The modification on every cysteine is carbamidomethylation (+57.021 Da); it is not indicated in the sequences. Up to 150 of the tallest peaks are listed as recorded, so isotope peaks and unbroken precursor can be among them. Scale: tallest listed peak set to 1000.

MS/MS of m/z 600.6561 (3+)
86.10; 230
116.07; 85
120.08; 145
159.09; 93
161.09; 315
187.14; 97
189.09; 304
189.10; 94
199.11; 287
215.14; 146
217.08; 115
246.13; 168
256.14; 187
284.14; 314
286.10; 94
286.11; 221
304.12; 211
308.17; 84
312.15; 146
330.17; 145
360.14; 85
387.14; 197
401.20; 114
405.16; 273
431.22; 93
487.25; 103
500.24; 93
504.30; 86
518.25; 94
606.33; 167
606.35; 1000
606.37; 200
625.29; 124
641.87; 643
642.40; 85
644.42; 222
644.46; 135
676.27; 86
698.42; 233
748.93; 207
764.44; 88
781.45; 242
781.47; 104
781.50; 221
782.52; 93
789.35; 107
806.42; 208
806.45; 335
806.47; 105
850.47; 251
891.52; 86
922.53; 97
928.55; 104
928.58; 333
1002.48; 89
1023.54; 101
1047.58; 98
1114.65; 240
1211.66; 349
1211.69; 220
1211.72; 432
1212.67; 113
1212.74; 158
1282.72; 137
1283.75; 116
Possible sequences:
- TSDTIAPWFHGILTLK: confident, 99%
Modified residues: none | Theoretical neutral mass: 1798.9618 Da | Error: -8.5 ppm | Intensity explained: 50% | From protein: SH2 domain-containing protein 4A (SH2D4A, Q9H788) | Protein positions: 340-355 | Neutral mass: 1798.946 Da | Stretches of unproven order: T1-S2, H10-K16
Interpreted peaks:
781.50	y7
928.55	y8
1114.65	y9
1211.69	y10
606.35	y10^2
1282.72	y11
641.87	y11^2
698.42	y12^2
748.93	y13^2
806.45	y14^2
189.09	b2
304.12	b3
405.16	b4
518.25	b5
387.14	b4-H2O
500.24	b5-H2O
161.09	a2
217.08	internal-DT
284.14	internal-PW
308.17	internal-HGI
330.17	internal-DTI
401.20	internal-DTIA
625.29	internal-PWFHG
86.10	Imm-L/I
120.08	Imm-F

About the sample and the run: Derived from Homo sapiens. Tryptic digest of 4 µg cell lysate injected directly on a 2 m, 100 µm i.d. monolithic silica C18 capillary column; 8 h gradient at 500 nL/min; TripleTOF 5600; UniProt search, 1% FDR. Digestion protease: trypsin. The spectra were recorded on TripleTOF 5600.